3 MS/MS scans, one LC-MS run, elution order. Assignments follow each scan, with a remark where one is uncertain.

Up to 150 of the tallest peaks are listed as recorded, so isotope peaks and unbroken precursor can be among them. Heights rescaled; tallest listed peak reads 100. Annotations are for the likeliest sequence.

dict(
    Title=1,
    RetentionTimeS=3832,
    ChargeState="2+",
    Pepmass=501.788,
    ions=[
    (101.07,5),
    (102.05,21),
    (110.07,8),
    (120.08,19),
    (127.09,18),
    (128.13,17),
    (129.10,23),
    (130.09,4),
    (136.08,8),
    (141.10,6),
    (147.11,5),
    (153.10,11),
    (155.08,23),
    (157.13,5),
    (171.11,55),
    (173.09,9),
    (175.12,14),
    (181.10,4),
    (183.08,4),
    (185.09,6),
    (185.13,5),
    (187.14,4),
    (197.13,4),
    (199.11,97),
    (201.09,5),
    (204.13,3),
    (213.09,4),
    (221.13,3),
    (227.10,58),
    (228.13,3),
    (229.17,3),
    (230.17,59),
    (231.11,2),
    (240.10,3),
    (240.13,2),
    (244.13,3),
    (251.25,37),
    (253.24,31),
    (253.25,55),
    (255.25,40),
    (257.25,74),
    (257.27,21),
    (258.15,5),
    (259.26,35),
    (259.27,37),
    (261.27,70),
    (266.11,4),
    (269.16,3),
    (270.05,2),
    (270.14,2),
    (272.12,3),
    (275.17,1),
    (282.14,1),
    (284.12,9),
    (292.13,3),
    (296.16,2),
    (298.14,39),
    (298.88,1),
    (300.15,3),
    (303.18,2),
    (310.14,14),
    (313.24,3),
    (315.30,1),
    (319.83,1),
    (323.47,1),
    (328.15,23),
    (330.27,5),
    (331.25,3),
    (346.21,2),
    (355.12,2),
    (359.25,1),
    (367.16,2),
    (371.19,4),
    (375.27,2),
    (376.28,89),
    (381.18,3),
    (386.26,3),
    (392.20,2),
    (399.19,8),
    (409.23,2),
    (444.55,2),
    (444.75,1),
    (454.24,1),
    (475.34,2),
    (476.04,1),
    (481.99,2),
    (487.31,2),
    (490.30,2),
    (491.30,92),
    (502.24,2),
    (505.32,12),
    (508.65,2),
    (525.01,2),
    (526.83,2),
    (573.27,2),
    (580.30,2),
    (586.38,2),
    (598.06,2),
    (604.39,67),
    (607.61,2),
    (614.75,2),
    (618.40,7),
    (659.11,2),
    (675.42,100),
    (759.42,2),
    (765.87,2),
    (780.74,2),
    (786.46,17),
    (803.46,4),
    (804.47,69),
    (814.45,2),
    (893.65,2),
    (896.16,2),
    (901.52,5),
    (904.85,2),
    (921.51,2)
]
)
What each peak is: y1 147.11; y2 204.13; y7 804.47; y8 901.52; b2 199.11; b3 300.15; b5 573.27; y1-H2O 129.10; y1-NH3 130.09; y7-H2O 786.46; b2-H2O 181.10; b3-H2O 282.14; a2 171.11
Rank 1: TPTC[Carbamidomethyl]LLLGK [65%]; or something else [35%]

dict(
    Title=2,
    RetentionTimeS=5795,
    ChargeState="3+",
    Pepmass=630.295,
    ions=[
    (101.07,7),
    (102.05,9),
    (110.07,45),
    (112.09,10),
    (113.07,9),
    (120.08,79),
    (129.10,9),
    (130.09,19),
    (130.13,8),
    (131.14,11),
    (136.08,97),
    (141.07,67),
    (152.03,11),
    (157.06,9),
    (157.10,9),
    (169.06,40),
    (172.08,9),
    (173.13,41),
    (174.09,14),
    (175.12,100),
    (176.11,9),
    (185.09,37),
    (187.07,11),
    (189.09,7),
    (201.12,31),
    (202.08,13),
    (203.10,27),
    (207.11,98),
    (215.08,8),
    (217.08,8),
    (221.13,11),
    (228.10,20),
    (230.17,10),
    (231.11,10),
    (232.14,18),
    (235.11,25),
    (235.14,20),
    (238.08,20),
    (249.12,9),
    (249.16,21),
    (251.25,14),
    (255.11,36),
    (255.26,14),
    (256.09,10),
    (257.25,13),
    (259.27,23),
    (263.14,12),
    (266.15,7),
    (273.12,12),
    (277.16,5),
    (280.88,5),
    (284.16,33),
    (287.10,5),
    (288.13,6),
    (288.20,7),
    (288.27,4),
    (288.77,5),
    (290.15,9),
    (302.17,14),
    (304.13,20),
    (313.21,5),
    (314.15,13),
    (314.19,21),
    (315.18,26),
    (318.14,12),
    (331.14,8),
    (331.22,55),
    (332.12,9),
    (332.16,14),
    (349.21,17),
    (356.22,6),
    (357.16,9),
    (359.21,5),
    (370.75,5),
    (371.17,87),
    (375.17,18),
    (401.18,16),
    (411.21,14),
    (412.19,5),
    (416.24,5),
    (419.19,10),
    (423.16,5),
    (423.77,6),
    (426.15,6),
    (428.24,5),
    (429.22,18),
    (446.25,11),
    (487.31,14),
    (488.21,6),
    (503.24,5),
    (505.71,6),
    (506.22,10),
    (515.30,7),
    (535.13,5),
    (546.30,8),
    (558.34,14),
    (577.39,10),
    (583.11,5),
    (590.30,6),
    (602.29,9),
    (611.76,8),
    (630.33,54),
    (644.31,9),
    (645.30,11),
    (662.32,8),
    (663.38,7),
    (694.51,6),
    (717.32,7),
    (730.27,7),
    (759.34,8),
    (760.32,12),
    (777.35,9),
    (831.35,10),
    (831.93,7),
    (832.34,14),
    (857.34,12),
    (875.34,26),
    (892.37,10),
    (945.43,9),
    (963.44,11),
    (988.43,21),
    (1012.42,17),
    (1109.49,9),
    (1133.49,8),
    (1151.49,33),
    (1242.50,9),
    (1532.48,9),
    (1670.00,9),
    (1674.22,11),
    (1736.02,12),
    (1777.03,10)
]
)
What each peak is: y1 175.12; y2 331.22; y3 446.25; y5 662.32; y6 777.35; y7 892.37; y8++ 503.24; b3 273.12; y2-H2O 313.21; y2-NH3 314.19; y3-H2O 428.24; y3-NH3 429.22; y5-H2O 644.31; y5-NH3 645.30; y6-H2O 759.34; y6-NH3 760.32; y7-NH3 875.34; y8-NH3 988.43; y9-NH3 1151.49; b2-NH3 169.06; b3-H2O 255.11; b3-NH3 256.09; TTV-H2O internal 284.16; TTV internal 302.17; TDDR internal 488.21; imm(R-NH3) 112.09; imm(F) 120.08; imm(Y) 136.08
Rank 1: ANSFTTVYLDDTDDRR [90%]
Formula: C79H121N23O31
Matched intensity: 32%

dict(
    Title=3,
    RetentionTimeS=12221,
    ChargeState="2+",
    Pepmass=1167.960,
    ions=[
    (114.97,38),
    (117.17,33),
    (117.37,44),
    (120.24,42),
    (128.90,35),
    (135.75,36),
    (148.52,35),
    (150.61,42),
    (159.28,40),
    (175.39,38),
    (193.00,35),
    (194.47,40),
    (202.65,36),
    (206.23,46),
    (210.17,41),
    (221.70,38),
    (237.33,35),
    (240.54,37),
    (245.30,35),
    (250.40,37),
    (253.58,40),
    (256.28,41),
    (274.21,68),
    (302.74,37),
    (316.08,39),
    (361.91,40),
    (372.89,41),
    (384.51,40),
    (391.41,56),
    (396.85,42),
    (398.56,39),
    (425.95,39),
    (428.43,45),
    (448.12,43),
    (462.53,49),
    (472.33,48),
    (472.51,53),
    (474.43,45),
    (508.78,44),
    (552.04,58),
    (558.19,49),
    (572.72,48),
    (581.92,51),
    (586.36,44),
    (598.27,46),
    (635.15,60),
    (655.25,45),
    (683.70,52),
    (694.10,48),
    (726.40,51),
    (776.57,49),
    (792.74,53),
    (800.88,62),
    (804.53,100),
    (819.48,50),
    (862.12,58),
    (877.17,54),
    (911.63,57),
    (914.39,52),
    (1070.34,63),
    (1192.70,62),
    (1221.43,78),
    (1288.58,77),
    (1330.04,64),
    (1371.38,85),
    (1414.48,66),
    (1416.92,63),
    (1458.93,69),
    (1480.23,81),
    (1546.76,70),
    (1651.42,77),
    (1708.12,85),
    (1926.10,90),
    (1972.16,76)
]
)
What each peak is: nothing assigned
Rank 1: unidentified

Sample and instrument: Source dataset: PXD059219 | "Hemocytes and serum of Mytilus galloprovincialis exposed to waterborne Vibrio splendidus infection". Taxonomy: Mytilus galloprovincialis. Mediterranean mussels were challenged with waterborne Vibrio splendidus for 24 hours and hemolymph proteomes were compared with unchallenged controls. Hemocytes and serum were analysed separately, each as a TMT 10-plex of 5 control and 5 infected pools, fractionated into 8 high-pH fractions. Proteins were cut into peptides with trypsin. Analysis was carried out on LTQ Orbitrap Elite.